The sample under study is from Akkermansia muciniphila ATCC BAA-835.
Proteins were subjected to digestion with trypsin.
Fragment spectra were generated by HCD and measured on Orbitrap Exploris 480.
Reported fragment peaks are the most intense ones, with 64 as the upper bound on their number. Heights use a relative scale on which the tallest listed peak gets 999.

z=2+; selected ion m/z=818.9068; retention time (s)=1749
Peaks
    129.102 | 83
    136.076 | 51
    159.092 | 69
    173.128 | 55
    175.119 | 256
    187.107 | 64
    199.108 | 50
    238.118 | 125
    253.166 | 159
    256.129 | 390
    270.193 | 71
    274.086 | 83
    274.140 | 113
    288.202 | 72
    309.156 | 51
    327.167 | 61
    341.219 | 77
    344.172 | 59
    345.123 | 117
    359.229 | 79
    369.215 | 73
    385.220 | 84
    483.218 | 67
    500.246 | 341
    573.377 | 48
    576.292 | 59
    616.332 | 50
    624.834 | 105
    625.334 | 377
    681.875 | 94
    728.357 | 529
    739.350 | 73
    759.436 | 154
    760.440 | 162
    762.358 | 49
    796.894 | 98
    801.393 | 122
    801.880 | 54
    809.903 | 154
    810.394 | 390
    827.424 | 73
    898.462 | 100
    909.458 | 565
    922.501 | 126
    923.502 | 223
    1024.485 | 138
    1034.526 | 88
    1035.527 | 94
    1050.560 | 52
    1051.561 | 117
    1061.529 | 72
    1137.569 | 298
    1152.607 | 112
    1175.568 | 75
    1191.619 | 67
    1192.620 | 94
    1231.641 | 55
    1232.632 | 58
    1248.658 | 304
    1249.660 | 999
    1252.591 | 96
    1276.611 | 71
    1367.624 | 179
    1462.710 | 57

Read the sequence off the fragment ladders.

A precursor at m/z 818.9068 with charge 2+ means a neutral mass of 1635.799 Da.

We read the y series from the C-terminus, starting from water plus a proton (19.018):
y1 175.119: +156.101 = R
y? 576.292: +401.173 = an unassigned stretch
y? 739.350: +163.058 = Y
y? 810.394: +71.044 = A
y? 909.458: +99.064 = V
y? 1024.485: +115.027 = D
y? 1137.569: +113.084 = L/I
y? 1252.591: +115.022 = D
y? 1367.624: +115.033 = D
The whole peptide (MH+) lies 269.18 above the last y ion, matching tentatively L/I + R, order unknown

From the N-terminus, the b series, with one proton (1.007) as its origin:
b2 270.193: +269.186 = tentatively L/I + R, order unknown
b3 385.220: +115.027 = D
b4 500.246: +115.026 = D
b6 728.357: +228.111 = tentatively D + L/I, or E + V, or M + P, order unknown
b7 827.424: +99.067 = V
b8 898.462: +71.038 = A
b9 1061.529: +163.067 = Y
b10 1175.568: +114.039 = N
b11 1276.611: +101.043 = T
Subtract the last b ion from the whole peptide (MH+, less water): 342.18 = tentatively R + W, order unknown

Given the precursor mass, the b ion at 1276.611 and the y ion at 175.119 break bonds that are 186.08 apart: W

These steps get as far as [269.186]DDLDVAYNTWR, leaving the gaps open. L stands for leucine or isoleucine, which have the same mass.

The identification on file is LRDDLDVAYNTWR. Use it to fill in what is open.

269.186 Da is LR, whose residues add up to 269.185.
The whole peptide comes to 1635.801 Da, against 1635.799 measured.

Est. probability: 99%
Fragment ions:
136.076,imm. Y
159.092,imm. W
175.119,y1
253.166,b2-17
270.193,b2
344.172,y2-17
385.220,b3
483.218,b4-17
500.246,b4
576.292,y4
728.357,b6
739.350,y5
762.358,y12^2
809.903,parent-18^2
810.394,y6
827.424,b7
898.462,b8
909.458,y7
1024.485,y8
1061.529,b9
1137.569,y9
1175.568,b10
1252.591,y10
1276.611,b11
1367.624,y11
Likely also present: VSSLPTQYGESVVLR/2 at m/z 817.95, with b2 187.107, b3 274.140, y2 288.202, y7 759.436, y8 922.501, y9 1050.560, y11 1248.658